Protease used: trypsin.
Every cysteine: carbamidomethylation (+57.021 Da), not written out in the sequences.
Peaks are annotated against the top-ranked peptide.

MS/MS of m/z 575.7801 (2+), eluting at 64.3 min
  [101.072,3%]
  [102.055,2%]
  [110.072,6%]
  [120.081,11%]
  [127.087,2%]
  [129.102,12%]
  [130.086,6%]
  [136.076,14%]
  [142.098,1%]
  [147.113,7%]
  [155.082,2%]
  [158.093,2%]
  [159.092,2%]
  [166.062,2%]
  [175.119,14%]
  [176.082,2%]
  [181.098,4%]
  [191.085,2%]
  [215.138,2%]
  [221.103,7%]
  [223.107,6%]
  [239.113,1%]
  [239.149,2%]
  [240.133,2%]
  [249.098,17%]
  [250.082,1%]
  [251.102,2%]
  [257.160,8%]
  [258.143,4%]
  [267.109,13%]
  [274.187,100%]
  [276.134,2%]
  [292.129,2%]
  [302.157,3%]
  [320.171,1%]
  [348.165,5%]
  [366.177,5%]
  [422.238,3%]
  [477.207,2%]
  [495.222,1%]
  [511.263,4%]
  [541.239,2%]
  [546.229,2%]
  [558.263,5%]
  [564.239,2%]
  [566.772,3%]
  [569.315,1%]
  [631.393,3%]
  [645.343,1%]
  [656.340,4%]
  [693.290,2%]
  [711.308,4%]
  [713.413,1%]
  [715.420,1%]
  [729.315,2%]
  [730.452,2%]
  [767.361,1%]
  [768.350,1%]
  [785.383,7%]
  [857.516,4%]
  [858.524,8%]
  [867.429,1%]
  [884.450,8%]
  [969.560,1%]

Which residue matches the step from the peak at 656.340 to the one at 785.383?
The difference is 129.043, which corresponds to glutamate (E), residue mass 129.043.

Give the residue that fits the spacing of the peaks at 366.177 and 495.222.
Peak-to-peak difference 129.045; matches glutamate (E), residue mass 129.043.

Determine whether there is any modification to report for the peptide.
None to report.

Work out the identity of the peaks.
147.113 (y1 +K) | 422.238 (y3 +FQ) | 569.315 (y4 +F) | 656.340 (y5 +S) | 785.383 (y6 +E) | 884.450 (y7 +V) | 511.263 (y8 2+ +H) | 267.109 (b2 +EH) | 366.177 (b3 +V) | 495.222 (b4 +E) | 729.315 (b6 +SF) | 129.102 (y1-H2O) | 130.086 (y1-NH3) | 257.160 (y2-H2O) | 258.143 (y2-NH3) | 767.361 (y6-H2O) | 768.350 (y6-NH3) | 867.429 (y7-NH3) | 249.098 (b2-H2O) | 348.165 (b3-H2O) | 477.207 (b4-H2O) | 564.239 (b5-H2O) | 711.308 (b6-H2O) | 102.055 (a1) | 239.113 (a2) | 566.772 (parent-H2O 2+) | 101.072 (Imm-Q) | 110.072 (Imm-H) | 120.081 (Imm-F)

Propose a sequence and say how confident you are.
EHVESFFQK
Confidence: 99%

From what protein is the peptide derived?
A-type potassium channel modulatory protein KCNIP2 (Kcnip2, Q9JJ69), residues 227 to 235.

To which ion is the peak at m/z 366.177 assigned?
m/z 366.177, ion b3, the first 3 residues (EHV), charge 1+.